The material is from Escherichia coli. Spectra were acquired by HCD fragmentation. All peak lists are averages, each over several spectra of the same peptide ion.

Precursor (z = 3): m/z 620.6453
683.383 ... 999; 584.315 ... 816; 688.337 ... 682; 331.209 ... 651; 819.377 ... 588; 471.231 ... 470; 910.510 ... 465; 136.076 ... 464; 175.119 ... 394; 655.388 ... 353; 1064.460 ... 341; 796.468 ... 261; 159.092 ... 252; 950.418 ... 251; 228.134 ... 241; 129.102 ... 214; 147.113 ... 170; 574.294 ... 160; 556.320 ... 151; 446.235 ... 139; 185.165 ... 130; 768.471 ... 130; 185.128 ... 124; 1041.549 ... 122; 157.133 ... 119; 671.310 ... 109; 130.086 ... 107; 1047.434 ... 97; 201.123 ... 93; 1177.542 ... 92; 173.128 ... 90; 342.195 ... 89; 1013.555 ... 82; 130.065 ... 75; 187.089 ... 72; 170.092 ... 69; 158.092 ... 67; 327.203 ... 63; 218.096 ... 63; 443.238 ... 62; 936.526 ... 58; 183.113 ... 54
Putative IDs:
1) RGAGEIVLNMMNQDGVR (very strong, 99%)
Formula: C75H130N26O25S2
Calculated mass: 1858.9142 Da
Protein: Imidazole glycerol phosphate synthase subunit HisF (hisF, P60664)
What each peak is: y1 175.119, y3 331.209, y4 446.235, y5 574.294, y6 688.337, y7 819.377, y8 950.418, y9 1064.460, y10 1177.542, b5 471.231, b6 584.315, b7 683.383, b8 796.468, b9 910.510, b10 1041.549, y1-NH3 158.092, y6-NH3 671.310, y9-NH3 1047.434, a5 443.238, a6 556.320, a7 655.388, a8 768.471, a10 1013.555, int LN 228.134, int VLN 327.203